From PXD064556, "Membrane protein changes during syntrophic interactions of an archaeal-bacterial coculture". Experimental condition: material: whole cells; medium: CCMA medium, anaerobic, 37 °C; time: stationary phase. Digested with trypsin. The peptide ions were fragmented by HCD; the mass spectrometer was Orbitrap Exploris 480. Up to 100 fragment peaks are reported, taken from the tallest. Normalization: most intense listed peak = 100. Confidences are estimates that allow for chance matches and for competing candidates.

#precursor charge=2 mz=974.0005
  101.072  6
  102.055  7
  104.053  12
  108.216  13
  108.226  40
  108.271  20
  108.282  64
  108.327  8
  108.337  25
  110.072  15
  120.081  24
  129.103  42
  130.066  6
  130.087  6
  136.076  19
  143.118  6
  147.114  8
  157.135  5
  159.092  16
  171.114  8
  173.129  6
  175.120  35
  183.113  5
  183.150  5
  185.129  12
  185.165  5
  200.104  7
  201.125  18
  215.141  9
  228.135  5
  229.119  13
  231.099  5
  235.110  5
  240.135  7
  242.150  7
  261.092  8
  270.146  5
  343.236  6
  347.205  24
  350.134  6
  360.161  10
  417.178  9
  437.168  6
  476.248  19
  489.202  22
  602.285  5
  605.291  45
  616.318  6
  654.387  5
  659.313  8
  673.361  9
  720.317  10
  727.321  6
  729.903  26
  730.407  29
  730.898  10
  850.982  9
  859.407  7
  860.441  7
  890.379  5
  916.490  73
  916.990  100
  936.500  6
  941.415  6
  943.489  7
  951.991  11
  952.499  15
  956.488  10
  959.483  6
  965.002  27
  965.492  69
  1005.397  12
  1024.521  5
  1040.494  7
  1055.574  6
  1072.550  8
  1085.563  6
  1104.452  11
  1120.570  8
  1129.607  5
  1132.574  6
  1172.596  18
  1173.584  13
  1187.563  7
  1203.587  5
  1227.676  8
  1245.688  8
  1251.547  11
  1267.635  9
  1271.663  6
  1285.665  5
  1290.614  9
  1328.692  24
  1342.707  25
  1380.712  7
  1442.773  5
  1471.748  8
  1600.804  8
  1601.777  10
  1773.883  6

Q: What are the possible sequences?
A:
#1 DLMEIGVSLIRDEEATR: very strong, 99%

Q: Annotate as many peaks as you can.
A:
mz,ion
102.055,immonium E
104.053,immonium M
175.120,y1
201.125,a2
229.119,b2
347.205,y3
360.161,b3
476.248,y4
489.202,b4
602.285,b5
605.291,y5
659.313,b6
673.361,y12²⁺
720.317,y6
729.903,y13²⁺
730.407,y13²⁺ 13C
916.490,y16²⁺
916.990,y16²⁺ 13C
965.002,parent-H2O²⁺
965.492,parent-NH3²⁺
1085.563,y9-NH3
1172.596,y10-NH3
1227.676,b11
1271.663,y11-NH3
1328.692,y12-NH3
1342.707,b12
1471.748,b13
1600.804,b14

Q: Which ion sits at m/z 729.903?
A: Peak m/z 729.903 -> y13²⁺: the last 13 residues (IGVSLIRDEEATR), charge 2+.